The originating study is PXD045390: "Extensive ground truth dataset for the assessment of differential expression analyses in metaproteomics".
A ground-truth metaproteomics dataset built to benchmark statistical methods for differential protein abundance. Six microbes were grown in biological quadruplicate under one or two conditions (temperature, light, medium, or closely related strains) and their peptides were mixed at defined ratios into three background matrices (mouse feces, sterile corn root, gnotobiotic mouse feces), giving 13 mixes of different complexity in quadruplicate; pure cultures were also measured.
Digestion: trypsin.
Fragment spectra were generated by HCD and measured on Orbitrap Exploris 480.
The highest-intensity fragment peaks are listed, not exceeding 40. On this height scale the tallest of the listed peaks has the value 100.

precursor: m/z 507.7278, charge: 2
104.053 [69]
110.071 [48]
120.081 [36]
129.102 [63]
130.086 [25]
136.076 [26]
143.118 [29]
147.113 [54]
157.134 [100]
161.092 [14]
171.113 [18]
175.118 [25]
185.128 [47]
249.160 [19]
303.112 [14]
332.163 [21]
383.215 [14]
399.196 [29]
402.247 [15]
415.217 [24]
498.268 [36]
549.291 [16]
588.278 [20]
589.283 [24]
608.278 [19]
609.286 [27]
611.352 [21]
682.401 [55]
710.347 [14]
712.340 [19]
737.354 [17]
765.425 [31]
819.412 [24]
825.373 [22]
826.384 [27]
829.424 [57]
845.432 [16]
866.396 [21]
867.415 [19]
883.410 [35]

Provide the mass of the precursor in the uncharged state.
1013.441 Da, the result of (m/z minus 1.00728) times 2.

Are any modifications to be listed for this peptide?
Yes: oxidation on M5.

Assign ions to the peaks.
[(175.118, "y(1)"), (402.247, "y(3)"), (549.291, "y(4)"), (712.340, "y(5)"), (826.384, "y(6)"), (883.410, "y(7)"), (303.112, "b(3)"), (819.412, "y(7)-CH4SO"), (866.396, "y(7)-NH3"), (104.053, "imm M"), (136.076, "imm Y")]

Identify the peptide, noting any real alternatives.
MGNYM(ox)VQR
Match probability: 0.99
Probable co-eluting peptide: ALM(ox)AIVHDK/2 at m/z 507.28, with y(1) 147.113, b(2) 185.128, b(3) 332.163, y(3) 399.196, y(4) 498.268, y(5) 611.352, y(7) 829.424